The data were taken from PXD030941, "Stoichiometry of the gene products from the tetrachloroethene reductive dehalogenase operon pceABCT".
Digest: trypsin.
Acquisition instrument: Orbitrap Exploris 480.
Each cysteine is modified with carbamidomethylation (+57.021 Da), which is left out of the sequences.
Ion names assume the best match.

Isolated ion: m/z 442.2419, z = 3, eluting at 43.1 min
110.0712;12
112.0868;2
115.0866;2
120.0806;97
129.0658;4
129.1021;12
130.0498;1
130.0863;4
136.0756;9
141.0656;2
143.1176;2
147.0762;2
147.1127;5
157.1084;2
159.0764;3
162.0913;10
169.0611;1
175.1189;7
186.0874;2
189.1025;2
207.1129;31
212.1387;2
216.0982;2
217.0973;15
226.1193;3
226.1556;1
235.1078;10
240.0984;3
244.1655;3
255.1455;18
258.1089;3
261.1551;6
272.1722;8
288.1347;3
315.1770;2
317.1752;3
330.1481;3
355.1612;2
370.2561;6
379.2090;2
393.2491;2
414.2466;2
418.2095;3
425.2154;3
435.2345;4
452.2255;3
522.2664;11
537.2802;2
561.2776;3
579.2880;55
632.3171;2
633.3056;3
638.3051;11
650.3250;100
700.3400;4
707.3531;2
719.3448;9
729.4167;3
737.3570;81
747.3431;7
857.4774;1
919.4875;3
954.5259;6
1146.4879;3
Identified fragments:
* 147.11 = y1+ +K
* 244.17 = y2+ +P
* 729.42 = y6+
* 857.48 = y7+ +Q
* 954.53 = y8+ +P
* 258.11 = b2+ +EQ
* 129.10 = y1-H2O+
* 130.09 = y1-NH3+
* 226.16 = y2-H2O+
* 240.10 = b2-H2O+
Potential peptides:
#1 EQIPQEIDKPK [0.90]
Theoretical neutral mass: 1323.7034 Da | Error: +0.3 ppm | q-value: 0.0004 | Residues whose order the peaks leave open: E1-Q2, E6-K9